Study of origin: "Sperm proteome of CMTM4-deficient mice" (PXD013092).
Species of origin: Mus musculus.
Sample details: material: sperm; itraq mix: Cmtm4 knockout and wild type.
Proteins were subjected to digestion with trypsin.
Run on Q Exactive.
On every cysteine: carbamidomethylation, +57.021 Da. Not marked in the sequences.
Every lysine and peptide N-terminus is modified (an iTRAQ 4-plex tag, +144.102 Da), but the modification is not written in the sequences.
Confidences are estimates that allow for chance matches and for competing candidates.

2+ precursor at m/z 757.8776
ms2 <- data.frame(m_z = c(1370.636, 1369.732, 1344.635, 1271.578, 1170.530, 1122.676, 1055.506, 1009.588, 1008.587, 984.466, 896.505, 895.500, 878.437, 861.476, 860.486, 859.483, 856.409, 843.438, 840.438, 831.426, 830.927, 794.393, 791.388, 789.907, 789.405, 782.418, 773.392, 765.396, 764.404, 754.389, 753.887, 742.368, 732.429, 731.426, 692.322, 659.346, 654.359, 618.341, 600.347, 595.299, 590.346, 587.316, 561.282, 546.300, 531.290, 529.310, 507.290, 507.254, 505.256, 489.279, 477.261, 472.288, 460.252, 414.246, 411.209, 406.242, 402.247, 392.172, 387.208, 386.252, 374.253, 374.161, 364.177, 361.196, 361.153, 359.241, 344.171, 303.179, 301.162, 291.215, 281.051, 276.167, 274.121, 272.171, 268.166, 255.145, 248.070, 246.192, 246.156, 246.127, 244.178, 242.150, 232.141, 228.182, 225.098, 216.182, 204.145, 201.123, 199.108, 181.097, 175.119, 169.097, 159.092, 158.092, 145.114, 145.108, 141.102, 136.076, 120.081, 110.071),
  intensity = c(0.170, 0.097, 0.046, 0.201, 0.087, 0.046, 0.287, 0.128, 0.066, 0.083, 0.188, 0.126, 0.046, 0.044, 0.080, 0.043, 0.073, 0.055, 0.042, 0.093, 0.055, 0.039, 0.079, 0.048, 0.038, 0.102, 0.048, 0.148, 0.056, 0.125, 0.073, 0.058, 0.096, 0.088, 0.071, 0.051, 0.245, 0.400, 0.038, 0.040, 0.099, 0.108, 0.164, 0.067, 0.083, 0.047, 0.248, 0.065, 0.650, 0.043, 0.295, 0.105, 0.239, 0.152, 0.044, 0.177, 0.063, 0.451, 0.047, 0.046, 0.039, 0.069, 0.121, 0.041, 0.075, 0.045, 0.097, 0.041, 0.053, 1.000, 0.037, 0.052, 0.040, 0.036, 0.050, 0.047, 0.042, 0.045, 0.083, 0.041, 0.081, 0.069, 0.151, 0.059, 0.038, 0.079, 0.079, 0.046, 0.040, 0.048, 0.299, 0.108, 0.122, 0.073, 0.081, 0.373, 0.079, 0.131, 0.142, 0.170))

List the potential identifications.
VTDAQNFSFWR (0.99)

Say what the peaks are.
m/z 120.08: F immonium
m/z 145.11: cleaved tag
m/z 158.09: y1-17
m/z 159.09: W immonium
m/z 175.12: y1
m/z 216.18: a1
m/z 244.18: b1
m/z 344.17: y2-17
m/z 361.20: y2
m/z 460.25: b3
m/z 531.29: b4
m/z 595.30: y4
m/z 659.35: b5
m/z 742.37: y5
m/z 773.39: b6
m/z 856.41: y6
m/z 984.47: y7
m/z 1055.51: y8
m/z 1170.53: y9
m/z 1271.58: y10

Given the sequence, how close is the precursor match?
The m/z should be 757.8791 in theory, so the error is -1.9 ppm.

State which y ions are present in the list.
y1, y2, y4, y5, y6, y7, y8, y9 and y10.

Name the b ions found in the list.
b1, b3, b4, b5 and b6.

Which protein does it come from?
Sperm microtubule inner protein 11 (Spmip11, Q8CDT5), residues 77 to 87.